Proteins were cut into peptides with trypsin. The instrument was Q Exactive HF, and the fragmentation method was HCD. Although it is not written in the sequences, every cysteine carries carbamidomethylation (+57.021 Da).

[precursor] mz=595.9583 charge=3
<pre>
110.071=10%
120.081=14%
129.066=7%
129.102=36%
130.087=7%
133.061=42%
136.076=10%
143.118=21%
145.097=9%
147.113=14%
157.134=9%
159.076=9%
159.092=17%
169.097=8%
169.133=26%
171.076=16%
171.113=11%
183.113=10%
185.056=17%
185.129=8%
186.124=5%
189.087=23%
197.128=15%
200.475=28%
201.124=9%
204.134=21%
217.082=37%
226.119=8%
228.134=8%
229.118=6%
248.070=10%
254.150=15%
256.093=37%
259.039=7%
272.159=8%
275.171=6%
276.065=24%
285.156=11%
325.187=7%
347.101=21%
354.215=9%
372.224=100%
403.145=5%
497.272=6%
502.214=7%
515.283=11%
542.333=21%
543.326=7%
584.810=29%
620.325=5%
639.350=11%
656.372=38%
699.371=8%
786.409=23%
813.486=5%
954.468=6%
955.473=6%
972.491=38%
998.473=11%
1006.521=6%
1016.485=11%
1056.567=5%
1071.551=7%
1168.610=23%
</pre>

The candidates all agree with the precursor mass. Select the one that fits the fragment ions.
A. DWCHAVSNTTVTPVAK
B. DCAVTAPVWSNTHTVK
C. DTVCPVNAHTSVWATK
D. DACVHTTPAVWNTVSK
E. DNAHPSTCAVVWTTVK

B, namely DCAVTAPVWSNTHTVK. The number of matched b and y ions is 1 for A, 10 for B, 2 for C, 2 for D and 1 for E.

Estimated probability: 0.99
Peak annotations: 110.071 [imm H], 129.102 [y1-H2O], 130.087 [y1-NH3], 147.113 [y1], 159.092 [imm W], 248.070 [a2], 254.150 [int. AVT-H2O], 272.159 [int. AVT], 276.065 [b2], 347.101 [b3], 584.810 [y10++], 620.325 [y11++], 699.371 [y6], 786.409 [y7], 954.468 [y8-H2O], 955.473 [y8-NH3], 972.491 [y8], 1071.551 [y9], 1168.610 [y10]